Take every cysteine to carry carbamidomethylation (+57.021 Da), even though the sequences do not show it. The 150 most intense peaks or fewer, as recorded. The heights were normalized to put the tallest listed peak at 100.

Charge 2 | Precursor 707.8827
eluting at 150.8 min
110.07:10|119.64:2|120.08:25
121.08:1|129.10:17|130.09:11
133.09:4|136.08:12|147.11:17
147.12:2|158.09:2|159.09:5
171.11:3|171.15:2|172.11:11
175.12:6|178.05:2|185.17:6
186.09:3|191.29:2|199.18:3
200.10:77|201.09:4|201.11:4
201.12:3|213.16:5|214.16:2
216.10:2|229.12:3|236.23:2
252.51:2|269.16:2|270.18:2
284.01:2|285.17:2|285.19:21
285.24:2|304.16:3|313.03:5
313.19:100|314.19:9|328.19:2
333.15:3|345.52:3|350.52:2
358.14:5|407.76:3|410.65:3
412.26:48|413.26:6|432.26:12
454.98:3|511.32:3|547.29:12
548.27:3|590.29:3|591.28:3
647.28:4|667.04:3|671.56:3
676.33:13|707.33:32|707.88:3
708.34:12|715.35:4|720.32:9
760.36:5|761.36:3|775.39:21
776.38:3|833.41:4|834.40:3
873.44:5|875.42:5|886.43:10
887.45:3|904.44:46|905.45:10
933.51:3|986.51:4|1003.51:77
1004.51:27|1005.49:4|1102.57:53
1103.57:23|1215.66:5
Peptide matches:
1. (carb)-GVIVVEVEDREK (prob. 0.99)
Modifications: carbamylation on the N-terminus
Chemical formula: C60H103N17O22
Mass error: +3.2 ppm
Backbone bonds with an ion: 9 of 11
Taxon: Homo sapiens
Measured neutral mass: 1413.751 Da
Ion assignments:
313.19,b3
200.10,b2
1003.51,y8
1102.57,y9
412.26,b4
904.44,y7
1004.51,y8 iso1
1103.57,y9 iso1
285.19,a3
775.39,y6
129.10,y1-H2O
147.11,y1
676.33,y5
547.29,y4
432.26,y3
172.11,a2
130.09,y1-NH3
886.43,y7-H2O
905.45,y7 iso1
314.19,b3 iso1
413.26,b4 iso1
185.17,internal VI-CO
1215.66,y10
213.16,internal VI
201.11,b2 iso1
511.32,b5
707.88,prec^2
201.12,internal VE-CO
229.12,internal VE
328.19,internal VVE

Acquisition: Sample origin: Homo sapiens. Conditions of this sample: strain: HEK293T; material: cells; method: Q Exactive, data-dependent MS/MS. Protease used: trypsin. Which fragmentation method? HCD.